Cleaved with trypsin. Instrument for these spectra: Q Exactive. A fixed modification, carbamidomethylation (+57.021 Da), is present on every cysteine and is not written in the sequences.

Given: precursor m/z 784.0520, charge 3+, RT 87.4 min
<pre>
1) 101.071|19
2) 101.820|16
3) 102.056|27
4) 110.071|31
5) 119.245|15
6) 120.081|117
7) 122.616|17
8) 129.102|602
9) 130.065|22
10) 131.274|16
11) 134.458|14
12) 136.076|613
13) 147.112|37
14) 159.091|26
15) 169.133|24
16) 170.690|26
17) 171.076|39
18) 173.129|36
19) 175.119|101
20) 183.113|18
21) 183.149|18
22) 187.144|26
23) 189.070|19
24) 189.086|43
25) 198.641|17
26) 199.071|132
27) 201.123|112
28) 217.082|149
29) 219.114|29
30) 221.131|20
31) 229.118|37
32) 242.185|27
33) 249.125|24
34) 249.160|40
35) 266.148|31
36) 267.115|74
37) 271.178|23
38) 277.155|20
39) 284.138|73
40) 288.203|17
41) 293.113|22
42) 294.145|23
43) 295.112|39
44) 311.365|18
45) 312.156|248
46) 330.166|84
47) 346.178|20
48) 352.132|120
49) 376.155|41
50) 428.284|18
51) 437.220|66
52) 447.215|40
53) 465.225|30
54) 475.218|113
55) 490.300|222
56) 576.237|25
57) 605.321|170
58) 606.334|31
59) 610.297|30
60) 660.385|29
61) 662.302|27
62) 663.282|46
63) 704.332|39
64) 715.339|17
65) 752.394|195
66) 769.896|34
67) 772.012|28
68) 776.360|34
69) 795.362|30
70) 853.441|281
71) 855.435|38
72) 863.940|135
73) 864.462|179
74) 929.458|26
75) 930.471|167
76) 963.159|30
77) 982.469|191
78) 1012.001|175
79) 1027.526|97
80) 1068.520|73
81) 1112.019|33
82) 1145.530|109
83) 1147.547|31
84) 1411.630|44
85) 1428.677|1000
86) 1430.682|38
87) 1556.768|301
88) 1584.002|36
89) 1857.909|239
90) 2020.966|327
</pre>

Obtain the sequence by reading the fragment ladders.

A precursor at m/z 784.0520 with charge 3+ means a neutral mass of 2349.134 Da.

The y series is read from the C-terminus and starts from water plus a proton (19.018):
y1 175.119: +156.101 = R
y2 288.203: +113.084 = L/I
y4 490.300: +202.097 = a gap that fits A + M, or T + T (order open)
y5 605.321: +115.021 = D
y6 752.394: +147.073 = F
y7 853.441: +101.047 = T
y8 982.469: +129.028 = E
y9 1145.530: +163.061 = Y
y11 1428.677: +283.147 = a gap that fits P + W (order open)
y12 1556.768: +128.091 = K
y? 1857.909: +301.141 = residues not identified by this step
y? 2020.966: +163.057 = Y
From: last y ion; to: whole peptide (MH+); difference: 329.18 = residues not identified by this step

b ions, from the N-terminus, starting at a proton (1.007):
b2 217.082: +216.075 = a gap that fits D + T, or E + S (order open)
b3 330.166: +113.084 = L/I

That gives <216.075>LY<301.141>K<283.147>YETFD<202.097>LR; these steps do not settle the rest. L = Leu or Ile.

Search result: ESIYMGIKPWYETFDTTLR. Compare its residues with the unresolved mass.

- ES: calculated 216.075, observed 216.075
- MGI: calculated 301.146, observed 301.141
- PW: calculated 283.132, observed 283.147
- TT: calculated 202.095, observed 202.097
Peptide mass: 2349.135 Da (calculated).

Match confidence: high
Peaks accounted for: 175.119 -> y1, 288.203 -> y2, 490.300 -> y4, 605.321 -> y5, 752.394 -> y6, 853.441 -> y7, 982.469 -> y8, 1145.530 -> y9, 1428.677 -> y11, 1556.768 -> y12, 863.940 -> y14²⁺, 1857.909 -> y15, 929.458 -> y15²⁺, 2020.966 -> y16, 217.082 -> b2, 330.166 -> b3, 271.178 -> y2-NH3, 1411.630 -> y11-NH3, 769.896 -> y12-H2O²⁺, 855.435 -> y14-NH3²⁺, 199.071 -> b2-H2O, 312.156 -> b3-H2O, 475.218 -> b4-H2O, 663.282 -> b6-H2O, 776.360 -> b7-H2O, 102.056 -> a1, 189.086 -> a2, 173.129 -> internal SI-CO, 183.113 -> internal SI-H2O, 189.070 -> internal MG, 201.123 -> internal SI, 242.185 -> internal IK, 249.125 -> internal TF, 249.160 -> internal IY-CO, 267.115 -> internal YM-CO, 277.155 -> internal IY, 284.138 -> internal PW, 293.113 -> internal YE, 295.112 -> internal YM, 352.132 -> internal YMG, 120.081 -> F immonium, 136.076 -> Y immonium, 159.091 -> W immonium